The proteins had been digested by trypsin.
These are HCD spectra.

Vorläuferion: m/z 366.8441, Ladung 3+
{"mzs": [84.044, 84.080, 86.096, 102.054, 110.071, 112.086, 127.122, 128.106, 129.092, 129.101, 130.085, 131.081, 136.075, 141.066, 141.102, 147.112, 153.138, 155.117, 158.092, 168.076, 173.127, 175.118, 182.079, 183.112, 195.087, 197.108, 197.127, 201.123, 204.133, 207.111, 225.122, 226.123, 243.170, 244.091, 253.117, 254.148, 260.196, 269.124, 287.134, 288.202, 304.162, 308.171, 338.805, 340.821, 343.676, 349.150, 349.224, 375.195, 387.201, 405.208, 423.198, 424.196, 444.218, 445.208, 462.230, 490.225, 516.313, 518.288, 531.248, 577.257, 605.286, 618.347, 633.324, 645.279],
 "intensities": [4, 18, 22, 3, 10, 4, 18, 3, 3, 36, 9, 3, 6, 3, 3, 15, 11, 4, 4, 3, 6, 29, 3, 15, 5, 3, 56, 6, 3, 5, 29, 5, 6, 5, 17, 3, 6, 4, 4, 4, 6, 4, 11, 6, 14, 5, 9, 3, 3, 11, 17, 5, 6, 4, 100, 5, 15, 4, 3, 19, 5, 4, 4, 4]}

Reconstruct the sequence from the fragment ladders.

Precursor: m/z 366.8441; charge: 3+; neutral mass: 1097.510 Da.

y series read C-terminus first; origin at water plus a proton (19.018):
y1 147.112: +128.094 = K
y3 375.195: +228.083 = a gap that fits M + P, or N + N (order open)
y4 490.225: +115.030 = D
y5 577.257: +87.032 = S
Subtracting the last y ion from MH+: 521.26 = an unresolved gap

b ladder, starting at 1.007 for a proton, read from the N-terminus:
b2 195.087: +194.080 = a gap that fits G + H (order open)
b3 308.171: +113.084 = L/I
b4 423.198: +115.027 = D

Between the cleavages of b 423.198 and y 577.257, by the precursor mass: 99.07 = V

Sequence with mass gaps: <194.080>LDVSD<228.083>K. Leu and Ile weigh the same, so both are written L.

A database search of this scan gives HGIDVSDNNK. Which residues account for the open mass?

194.080 = HG (calculated 194.080)
228.083 = NN (calculated 228.086)
Whole peptide: calculated 1097.510 Da, measured 1097.510.

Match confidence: 99%
Fragment assignments:
84.080	immonium K-NH3
86.096	immonium L/I
110.071	immonium H
129.101	y1-H2O
130.085	y1-NH3
131.081	y2 2+
147.112	y1
195.087	b2
308.171	b3
375.195	y3
423.198	b4
490.225	y4
577.257	y5